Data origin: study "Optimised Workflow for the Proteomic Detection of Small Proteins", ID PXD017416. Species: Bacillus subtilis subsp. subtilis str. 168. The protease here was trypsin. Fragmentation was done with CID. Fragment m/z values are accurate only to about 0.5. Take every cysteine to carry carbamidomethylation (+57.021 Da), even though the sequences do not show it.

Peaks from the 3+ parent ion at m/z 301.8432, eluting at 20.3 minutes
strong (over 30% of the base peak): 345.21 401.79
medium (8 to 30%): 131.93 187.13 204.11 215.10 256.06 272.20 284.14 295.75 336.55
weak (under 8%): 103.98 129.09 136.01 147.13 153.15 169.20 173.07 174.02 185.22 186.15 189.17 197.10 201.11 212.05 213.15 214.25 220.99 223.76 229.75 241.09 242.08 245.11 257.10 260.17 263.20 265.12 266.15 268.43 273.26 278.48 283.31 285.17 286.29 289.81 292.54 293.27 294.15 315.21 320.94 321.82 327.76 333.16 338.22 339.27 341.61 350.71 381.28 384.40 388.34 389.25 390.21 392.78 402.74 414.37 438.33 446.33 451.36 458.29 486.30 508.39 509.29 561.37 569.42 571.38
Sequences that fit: {"TLKDLEGK": 0.99}
Monoisotopic mass: 902.5073 Da
Precursor error: +0.5 ppm
Bond coverage: 6 of 7
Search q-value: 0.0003
Organism: Bacillus subtilis
Annotated peaks: 401.79 y7++ | 345.21 y6++ | 187.13 a2 or y2-NH3 | 272.20 y5-H2O++ | 204.11 y2 | 215.10 b2 | 333.16 y3 | 561.37 y5 | 458.29 b4